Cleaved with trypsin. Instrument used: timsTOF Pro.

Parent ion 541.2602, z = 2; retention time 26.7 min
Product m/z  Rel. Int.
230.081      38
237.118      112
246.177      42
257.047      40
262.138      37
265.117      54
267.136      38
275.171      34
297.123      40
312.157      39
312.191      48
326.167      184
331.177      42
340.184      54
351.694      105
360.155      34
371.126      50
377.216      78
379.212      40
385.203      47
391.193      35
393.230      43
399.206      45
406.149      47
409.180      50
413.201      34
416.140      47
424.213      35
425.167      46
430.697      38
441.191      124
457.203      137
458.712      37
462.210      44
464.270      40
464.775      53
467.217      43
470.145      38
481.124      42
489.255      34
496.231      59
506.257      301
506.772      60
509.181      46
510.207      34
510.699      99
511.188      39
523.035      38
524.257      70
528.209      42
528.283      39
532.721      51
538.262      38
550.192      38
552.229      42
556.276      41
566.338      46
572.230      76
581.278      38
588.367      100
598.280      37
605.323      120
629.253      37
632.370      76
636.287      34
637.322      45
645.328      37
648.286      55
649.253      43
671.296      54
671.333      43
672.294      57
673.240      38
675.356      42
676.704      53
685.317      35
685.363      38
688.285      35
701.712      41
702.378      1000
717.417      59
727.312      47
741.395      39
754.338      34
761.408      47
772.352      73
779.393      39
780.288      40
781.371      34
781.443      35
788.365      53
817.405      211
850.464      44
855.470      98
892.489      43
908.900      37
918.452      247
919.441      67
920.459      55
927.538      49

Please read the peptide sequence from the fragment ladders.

Precursor m/z = 541.2602, charge = 2+, neutral mass = 1080.506 Da.

Here is the y series, read from the C-terminus and starting from water plus a proton (19.018):
y2 246.177: +227.159 = possibly K + V
y3 377.216: +131.039 = M
y4 506.257: +129.041 = E
y5 605.323: +99.066 = V
y6 702.378: +97.055 = P
y7 817.405: +115.027 = D
y8 918.452: +101.047 = T
Intact peptide (MH+) less the final y ion: 163.06 = Y

Sequence with mass gaps: YTDPVEM[gap 227.159].

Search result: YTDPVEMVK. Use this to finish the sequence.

227.159 Da is VK, whose residues add up to 227.163.
Its calculated mass is 1080.516 Da, and the precursor gives 1080.506.

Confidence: 0.99
Fragment assignments: a2 (237.118), y2 (246.177), b2 (265.117), internal PVE (326.167), y6(2+) (351.694), internal VEM (360.155), y3 (377.216), internal TDPV (413.201), internal DPVE (441.191), internal PVEM (457.203), y4 (506.257), internal PVEMV (556.276), y5 (605.323), y6-NH3 (685.363), y6 (702.378), y7 (817.405), y8 (918.452)